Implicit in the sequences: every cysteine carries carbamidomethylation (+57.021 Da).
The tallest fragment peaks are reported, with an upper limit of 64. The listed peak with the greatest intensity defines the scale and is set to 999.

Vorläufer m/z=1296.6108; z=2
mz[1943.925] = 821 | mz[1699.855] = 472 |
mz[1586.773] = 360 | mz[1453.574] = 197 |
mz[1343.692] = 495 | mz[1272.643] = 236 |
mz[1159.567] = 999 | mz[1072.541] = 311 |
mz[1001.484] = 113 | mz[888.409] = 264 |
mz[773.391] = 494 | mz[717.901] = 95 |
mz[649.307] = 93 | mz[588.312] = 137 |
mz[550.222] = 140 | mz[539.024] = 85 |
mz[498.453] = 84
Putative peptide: VTM[+15.9949]SDVDELNEAISALDGQNLEGR
Probability correct: 99%
Modifications: oxidation on M3
Theoretical neutral mass: 2591.2021 Da
Explained intensity: 90%
Backbone bonds with an ion: 12 of 23
Peptide ends: one end was not made by the enzyme
Assignments:
550.222 → b5
588.312 → y5
773.391 → y7
888.409 → y8
1001.484 → y9
1072.541 → y10
1159.567 → y11
1272.643 → y12
1343.692 → y13
1586.773 → y15
1699.855 → y16
1943.925 → y18

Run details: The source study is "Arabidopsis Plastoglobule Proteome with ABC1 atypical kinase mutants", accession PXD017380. Sample organism: Arabidopsis thaliana. Recorded for this sample: strain: Col-0; time: 2.5 weeks growth; medium: soil, 16 hour photoperiod. The protease here was trypsin. Source instrument: Q Exactive.